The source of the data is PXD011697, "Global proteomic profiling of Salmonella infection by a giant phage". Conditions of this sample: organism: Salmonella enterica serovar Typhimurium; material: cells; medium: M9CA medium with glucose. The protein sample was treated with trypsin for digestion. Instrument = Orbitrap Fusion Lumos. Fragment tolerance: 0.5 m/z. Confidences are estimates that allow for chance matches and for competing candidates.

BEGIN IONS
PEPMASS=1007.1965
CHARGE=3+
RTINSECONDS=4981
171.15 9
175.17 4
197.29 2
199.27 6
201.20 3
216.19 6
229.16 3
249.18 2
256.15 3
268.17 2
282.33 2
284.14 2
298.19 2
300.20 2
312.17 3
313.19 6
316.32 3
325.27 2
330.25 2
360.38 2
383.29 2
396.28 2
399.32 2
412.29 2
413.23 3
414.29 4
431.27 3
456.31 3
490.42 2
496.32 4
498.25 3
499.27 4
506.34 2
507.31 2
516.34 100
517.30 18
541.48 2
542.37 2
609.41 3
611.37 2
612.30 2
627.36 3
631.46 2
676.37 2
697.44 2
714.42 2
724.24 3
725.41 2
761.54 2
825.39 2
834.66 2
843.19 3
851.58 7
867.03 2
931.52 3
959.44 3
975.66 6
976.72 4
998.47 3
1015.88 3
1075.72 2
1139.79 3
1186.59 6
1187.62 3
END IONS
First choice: VVNTNTLTFLSQPGTPHHVVFVDPPFR
Assignment confidence: very strong
Modified residues: none | Elemental formula: C140H211N37O38 | Precursor error: -1.3 ppm | Share of listed intensity explained: 58% | Backbone bonds with an ion: 9 of 26
Labelled peaks:
516.34: y(4)
517.30: y(4) M+1
171.15: a(2)
851.58: y(15) 2+
199.27: b(2)
313.19: b(3)
175.17: y(1)
499.27: y(4)-NH3
414.29: b(4)
316.32: y(5) 2+
1139.79: y(20) 2+
612.30: b(6)-NH3
611.37: b(6)-H2O
396.28: b(4)-H2O
631.46: y(5)
1075.72: y(9)